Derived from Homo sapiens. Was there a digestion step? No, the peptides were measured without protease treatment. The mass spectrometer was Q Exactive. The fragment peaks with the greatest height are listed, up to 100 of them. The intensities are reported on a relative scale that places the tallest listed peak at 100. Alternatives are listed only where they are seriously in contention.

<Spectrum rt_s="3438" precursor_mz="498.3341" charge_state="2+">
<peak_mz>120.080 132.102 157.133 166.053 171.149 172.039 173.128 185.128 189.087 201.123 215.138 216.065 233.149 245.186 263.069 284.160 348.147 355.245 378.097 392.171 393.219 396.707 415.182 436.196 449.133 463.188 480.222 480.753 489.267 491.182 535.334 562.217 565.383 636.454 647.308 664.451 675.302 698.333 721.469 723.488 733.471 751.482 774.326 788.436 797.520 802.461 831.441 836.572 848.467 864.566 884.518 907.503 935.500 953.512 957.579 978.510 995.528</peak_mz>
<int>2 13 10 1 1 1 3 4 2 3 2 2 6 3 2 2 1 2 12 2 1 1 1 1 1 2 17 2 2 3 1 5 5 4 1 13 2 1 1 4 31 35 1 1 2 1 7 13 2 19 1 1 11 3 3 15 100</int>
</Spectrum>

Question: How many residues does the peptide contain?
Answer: The peptide is 9 residues long.

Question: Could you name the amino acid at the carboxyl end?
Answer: It is leucine or isoleucine (L/I).

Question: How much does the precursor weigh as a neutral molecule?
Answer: The expression (m/z − 1.00728) × 2 evaluates to 994.654 Da.

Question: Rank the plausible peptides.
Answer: {"VVRPLVSLL": "99%"}

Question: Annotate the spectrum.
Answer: 132.102 y1; 171.149 a2; 245.186 y2; 355.245 b3; 565.383 b5; 636.454 a6; 664.451 b6; 723.488 a7; 733.471 b7-H2O; 751.482 b7; 797.520 y7; 836.572 a8; 864.566 b8

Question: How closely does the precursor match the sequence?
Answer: Error -0.3 ppm vs. calculated m/z 498.3342.

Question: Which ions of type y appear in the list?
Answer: y1, y2 and y7.